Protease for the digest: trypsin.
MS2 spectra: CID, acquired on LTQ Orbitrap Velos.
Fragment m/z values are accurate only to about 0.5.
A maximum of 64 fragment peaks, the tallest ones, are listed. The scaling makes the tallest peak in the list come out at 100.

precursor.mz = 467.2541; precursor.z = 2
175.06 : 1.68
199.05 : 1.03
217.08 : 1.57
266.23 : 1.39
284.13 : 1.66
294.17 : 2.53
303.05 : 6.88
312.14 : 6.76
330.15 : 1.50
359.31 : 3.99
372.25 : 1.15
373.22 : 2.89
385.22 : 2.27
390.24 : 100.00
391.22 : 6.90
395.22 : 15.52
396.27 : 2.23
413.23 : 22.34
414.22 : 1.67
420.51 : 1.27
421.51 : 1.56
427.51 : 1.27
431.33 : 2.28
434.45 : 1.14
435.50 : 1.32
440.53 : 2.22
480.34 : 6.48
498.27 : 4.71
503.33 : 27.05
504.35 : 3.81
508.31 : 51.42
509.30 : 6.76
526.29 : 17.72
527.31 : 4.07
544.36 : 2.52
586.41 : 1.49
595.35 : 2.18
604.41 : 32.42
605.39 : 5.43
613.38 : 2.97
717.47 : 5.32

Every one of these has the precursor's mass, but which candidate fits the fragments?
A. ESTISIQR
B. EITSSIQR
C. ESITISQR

C; ESITISQR.

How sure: high, 99%
Explained peaks:
312.14: b(3)-H2O
359.31: y(6)^2
373.22: y(3)-NH3
390.24: y(3)
391.22: y(3) M+1
413.23: b(4)-H2O
414.22: b(4)-H2O M+1
431.33: b(4)
503.33: y(4)
504.35: y(4) M+1
526.29: b(5)-H2O
527.31: b(5)-H2O M+1
544.36: b(5)
604.41: y(5)
605.39: y(5) M+1
613.38: b(6)-H2O
717.47: y(6)